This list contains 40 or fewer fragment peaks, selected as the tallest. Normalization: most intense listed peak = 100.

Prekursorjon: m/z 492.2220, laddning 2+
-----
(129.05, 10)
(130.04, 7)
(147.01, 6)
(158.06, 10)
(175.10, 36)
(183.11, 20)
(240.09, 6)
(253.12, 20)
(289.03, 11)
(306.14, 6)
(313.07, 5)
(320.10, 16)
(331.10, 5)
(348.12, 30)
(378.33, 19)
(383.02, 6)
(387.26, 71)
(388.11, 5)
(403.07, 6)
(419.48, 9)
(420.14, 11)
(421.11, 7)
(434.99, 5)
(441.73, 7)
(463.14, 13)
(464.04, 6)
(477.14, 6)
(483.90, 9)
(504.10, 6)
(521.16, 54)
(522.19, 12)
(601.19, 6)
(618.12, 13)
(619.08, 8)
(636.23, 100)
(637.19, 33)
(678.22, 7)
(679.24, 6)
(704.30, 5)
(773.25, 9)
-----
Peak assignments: y1-NH3 158.06, y1 175.10, a2 183.11, y2-NH3 289.03, y2 306.14, a3 320.10, b3-NH3 331.10, b3 348.12, y6-H2O²⁺ 378.33, y6²⁺ 387.26, y3-NH3 403.07, y3 420.14, b4 463.14, b4 M+1 464.04, y4-NH3 504.10, y4 521.16, y4 M+1 522.19, y5-H2O 618.12, y5 636.23, y5 M+1 637.19, b6 678.22, y6 773.25
Leading candidate: [Ammonia-loss]-QVHDTNMR (99%)
Modified residues: ammonia loss on the N-terminus
Theoretical neutral mass: 982.4291 Da
Bond coverage: 6 of 7
Precursor neutral mass: 982.429 Da
Residues the ladder does not order: Q1-V2

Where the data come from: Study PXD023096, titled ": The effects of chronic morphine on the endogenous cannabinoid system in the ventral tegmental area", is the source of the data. In terms of species, the sample is from Rattus norvegicus. Recorded for this sample: strain: Sprague Dawley; material: ventral tegmental area tissue; extract: RIPA lysate, SDS-PAGE in-gel trypsin digest. Mass spectrometer: Orbitrap Fusion Lumos. Fragment m/z values are accurate only to about 0.5.